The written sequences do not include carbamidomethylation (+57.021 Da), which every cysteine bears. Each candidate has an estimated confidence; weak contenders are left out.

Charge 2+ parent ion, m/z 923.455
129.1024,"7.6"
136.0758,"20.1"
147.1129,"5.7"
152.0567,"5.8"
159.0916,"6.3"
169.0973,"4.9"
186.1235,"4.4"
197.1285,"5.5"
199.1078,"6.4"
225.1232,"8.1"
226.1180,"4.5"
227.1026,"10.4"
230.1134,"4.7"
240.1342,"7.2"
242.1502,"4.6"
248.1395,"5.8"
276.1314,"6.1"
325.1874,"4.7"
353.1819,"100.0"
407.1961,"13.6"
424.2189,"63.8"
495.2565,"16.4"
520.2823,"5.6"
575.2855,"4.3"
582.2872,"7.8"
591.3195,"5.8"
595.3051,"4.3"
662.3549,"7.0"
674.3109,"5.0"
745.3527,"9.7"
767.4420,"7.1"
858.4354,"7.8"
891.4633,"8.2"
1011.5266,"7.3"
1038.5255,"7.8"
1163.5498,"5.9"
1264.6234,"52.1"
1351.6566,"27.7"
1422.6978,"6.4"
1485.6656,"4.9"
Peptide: (pyro)-QLQAASPEFTQAAIMEK
Assignment confidence: 99%
Other possibilities: n/a
Chemical formula: C81H128N20O27S; Calculated mass: 1844.8979 Da; Explained intensity: 78%; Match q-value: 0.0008; From protein: Aromatic-L-amino-acid decarboxylase (Ddc, O88533); Location: 166-182; Organism: Mus musculus
Ion assignments: 129.1024 [y1-H2O], 147.1129 [y1], 197.1285 [a2], 199.1078 [internal-PE-CO], 225.1232 [b2], 227.1026 [internal-PE], 230.1134 [internal-TQ], 242.1502 [internal-LQ], 325.1874 [a3], 353.1819 [b3], 407.1961 [y3], 424.2189 [b4], 495.2565 [b5], 520.2823 [y4], 575.2855 [y10-H2O++], 582.2872 [b6], 591.3195 [y5], 662.3549 [y6], 674.3109 [internal-PEFTQA], 891.4633 [y8], 1038.5255 [y9], 1264.6234 [y11], 1351.6566 [y12], 1422.6978 [y13]

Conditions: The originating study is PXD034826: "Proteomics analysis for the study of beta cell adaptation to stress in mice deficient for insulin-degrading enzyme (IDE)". The specimen is from Mus musculus. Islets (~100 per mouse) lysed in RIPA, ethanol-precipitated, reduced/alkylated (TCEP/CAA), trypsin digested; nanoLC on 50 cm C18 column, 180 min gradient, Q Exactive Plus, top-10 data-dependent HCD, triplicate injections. The sample: strain: NOD; material: pancreatic islets. The digestion used trypsin. Where isotope peaks gave a fragment's charge, it was converted to its singly charged m/z.